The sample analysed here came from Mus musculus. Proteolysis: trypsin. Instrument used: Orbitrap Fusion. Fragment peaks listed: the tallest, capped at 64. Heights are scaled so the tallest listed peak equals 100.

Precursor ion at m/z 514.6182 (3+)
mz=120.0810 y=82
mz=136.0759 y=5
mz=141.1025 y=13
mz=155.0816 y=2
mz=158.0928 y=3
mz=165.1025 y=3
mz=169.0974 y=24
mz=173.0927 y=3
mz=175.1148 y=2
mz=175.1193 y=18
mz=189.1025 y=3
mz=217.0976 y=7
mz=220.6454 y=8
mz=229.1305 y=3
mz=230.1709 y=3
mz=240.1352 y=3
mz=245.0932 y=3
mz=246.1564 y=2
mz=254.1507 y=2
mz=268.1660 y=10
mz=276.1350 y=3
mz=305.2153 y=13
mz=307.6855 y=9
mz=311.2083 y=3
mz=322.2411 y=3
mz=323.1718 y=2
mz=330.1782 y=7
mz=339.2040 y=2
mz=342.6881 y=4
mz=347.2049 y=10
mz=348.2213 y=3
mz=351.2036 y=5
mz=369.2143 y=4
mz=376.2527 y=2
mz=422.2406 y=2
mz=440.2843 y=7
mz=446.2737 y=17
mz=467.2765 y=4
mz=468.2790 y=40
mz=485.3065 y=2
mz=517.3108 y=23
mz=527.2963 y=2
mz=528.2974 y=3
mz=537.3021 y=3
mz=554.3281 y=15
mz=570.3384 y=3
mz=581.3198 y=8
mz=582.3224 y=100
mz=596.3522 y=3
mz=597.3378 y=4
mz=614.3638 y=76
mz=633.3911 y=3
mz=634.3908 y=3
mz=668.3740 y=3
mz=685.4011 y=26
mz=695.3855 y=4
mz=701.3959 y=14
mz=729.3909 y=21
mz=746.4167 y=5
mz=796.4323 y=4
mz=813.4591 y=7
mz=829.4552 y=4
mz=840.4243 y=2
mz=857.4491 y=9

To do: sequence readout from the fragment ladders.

Precursor (3+) at m/z 514.6182: neutral mass 1540.833 Da.

y series (read from the C-terminus; start 19.018, water plus a proton):
y1 175.1193: +156.1015 = R
y2 246.1564: +71.0371 = A
y3 347.2049: +101.0485 = T
y4 446.2737: +99.0688 = V
y5 517.3108: +71.0371 = A
y6 614.3638: +97.0530 = P
y7 685.4011: +71.0373 = A
y8 813.4591: +128.0580 = Q
Whole peptide (MH+) minus the last y ion: 728.38 = a gap that this step does not resolve

The b ions, taken from the N-terminus, build up from a proton (1.007):
b1 468.2790: +467.2717 = Y with the terminal +304.21
b2 582.3224: +114.0434 = N
b3 729.3909: +147.0685 = F
b4 857.4491: +128.0582 = Q

The peptide that matches is (+304.21)-YNFQAPAVTAR, with a calculated mass of 1540.832 Da.

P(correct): 99%
Assigned peaks: 582.3224 b2; 120.0810 immonium F; 614.3638 y6; 468.2790 b1; 685.4011 y7; 169.0974 int(AP); 517.3108 y5; 729.3909 b3; 175.1193 y1; 446.2737 y4; 554.3281 a2; 701.3959 a3; 305.2153 intact tag; 141.1025 int(AP-CO); 268.1660 int(PAV); 347.2049 y3; 307.6855 y6²⁺; 857.4491 b4; 440.2843 a1; 330.1782 y3-NH3; 813.4591 y8; 136.0759 immonium Y; 369.2143 int(PAVT); 829.4552 a4; 796.4323 y8-NH3; 597.3378 y6-NH3; 165.1025 y3-H2O²⁺; 173.0927 int(TA); 229.1305 y2-NH3; 158.0928 y1-NH3; 668.3740 y7-NH3; 276.1350 int(FQ); 240.1352 int(APA); 596.3522 y6-H2O; 339.2040 int(APAV); 246.1564 y2; 155.0816 int(TA-H2O); 840.4243 b4-NH3